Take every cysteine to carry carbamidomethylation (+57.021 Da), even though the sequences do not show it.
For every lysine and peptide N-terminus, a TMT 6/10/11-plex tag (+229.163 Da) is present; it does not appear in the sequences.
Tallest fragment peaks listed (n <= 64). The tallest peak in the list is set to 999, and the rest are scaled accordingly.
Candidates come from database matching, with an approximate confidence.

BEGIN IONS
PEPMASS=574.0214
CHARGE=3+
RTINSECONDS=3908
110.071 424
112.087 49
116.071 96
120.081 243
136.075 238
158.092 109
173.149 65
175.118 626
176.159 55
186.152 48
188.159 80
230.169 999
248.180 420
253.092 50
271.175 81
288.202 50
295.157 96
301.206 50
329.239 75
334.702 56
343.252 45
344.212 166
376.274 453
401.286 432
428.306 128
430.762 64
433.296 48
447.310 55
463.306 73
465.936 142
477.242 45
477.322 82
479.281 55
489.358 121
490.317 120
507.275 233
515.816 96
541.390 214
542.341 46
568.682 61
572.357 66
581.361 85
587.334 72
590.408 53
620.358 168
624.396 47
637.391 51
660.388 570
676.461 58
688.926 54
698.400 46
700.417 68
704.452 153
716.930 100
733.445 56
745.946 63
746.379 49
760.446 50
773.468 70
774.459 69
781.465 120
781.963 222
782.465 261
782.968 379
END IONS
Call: NYIINKDILR [99%]
Molecular formula: C73[13C]8H136N18[15N]2O20
Monoisotopic mass: 1719.0449 Da
Intensity explained: 45%
From protein: Serine/threonine-protein phosphatase 4 regulatory subunit 3A (Ppp4r3a, Q6P2K6)
Organism: Mus musculus
Identified fragments:
ion	m/z
imm. R-NH3	112.087
imm. Y	136.075
y(1)-NH3	158.092
y(1)	175.118
tag ion	230.169
y(2)-NH3	271.175
y(2)	288.202
b(1)	344.212
y(3)	401.286
a(2)	479.281
b(2)	507.275
y(7)-NH3²⁺	542.341
NKD internal	587.334
b(3)	620.358
b(7)²⁺	660.388
y(9)²⁺	688.926
INKD internal	700.417
b(8)²⁺	716.930
b(4)	733.445
b(9)²⁺	773.468

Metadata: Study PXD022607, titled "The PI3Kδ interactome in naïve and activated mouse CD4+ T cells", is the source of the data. The material is from Mus musculus. Recorded for this sample: material: CD4+ T cell blasts; extract: streptavidin affinity purification; mixed: p110δ-AviTag vs control pull-down, unstimulated vs TCR-stimulated. Digest: trypsin. Fragmentation was carried out by HCD, with Q Exactive Plus as the instrument.